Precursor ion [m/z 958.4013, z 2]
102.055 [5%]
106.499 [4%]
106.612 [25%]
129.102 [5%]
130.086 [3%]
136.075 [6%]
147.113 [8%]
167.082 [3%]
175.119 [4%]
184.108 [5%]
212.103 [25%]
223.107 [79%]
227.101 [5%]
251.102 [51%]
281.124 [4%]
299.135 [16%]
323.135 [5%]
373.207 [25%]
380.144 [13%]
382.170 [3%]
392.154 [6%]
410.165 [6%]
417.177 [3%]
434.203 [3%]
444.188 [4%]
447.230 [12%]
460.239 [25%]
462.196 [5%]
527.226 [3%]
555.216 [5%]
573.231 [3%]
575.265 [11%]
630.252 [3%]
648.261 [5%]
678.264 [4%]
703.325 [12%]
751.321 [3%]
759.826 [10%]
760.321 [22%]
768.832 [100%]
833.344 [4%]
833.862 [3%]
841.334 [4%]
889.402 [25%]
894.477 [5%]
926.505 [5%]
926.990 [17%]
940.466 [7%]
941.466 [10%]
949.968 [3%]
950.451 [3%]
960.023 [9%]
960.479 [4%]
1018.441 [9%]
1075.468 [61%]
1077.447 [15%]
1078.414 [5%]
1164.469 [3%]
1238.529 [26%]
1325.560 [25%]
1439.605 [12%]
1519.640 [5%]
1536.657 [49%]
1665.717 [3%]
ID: SYEPNSYGEWQDSPEK
Probability: 0.99
Calculated monoisotopic mass: 1914.7908 Da
Share of listed intensity explained: 78%
Observed mass: 1914.788 Da
Labelled peaks:
* 102.055 = Imm-E
* 129.102 = y1-H2O
* 130.086 = y1-NH3
* 136.075 = Imm-Y
* 147.113 = y1
* 184.108 = PN-CO internal
* 212.103 = PN internal
* 223.107 = a2
* 227.101 = EP internal
* 251.102 = b2
* 281.124 = PNS-H2O internal
* 299.135 = PNS internal
* 373.207 = y3
* 380.144 = b3
* 444.188 = EWQ internal
* 460.239 = y4
* 462.196 = PNSY internal
* 573.231 = b5-H2O
* 575.265 = y5
* 648.261 = PNSYGE internal
* 703.325 = y6
* 759.826 = y13-H2O²⁺
* 760.321 = y13-NH3²⁺
* 768.832 = y13²⁺
* 841.334 = b7
* 889.402 = y7
* 1018.441 = y8
* 1075.468 = y9
* 1238.529 = y10
* 1325.560 = y11
* 1439.605 = y12
* 1519.640 = y13-NH3
* 1536.657 = y13

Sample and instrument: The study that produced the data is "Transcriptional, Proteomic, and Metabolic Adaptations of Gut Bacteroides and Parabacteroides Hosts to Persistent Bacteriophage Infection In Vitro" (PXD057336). Proteins were proteolysed with trypsin. Measured on Orbitrap Exploris 480 (HCD).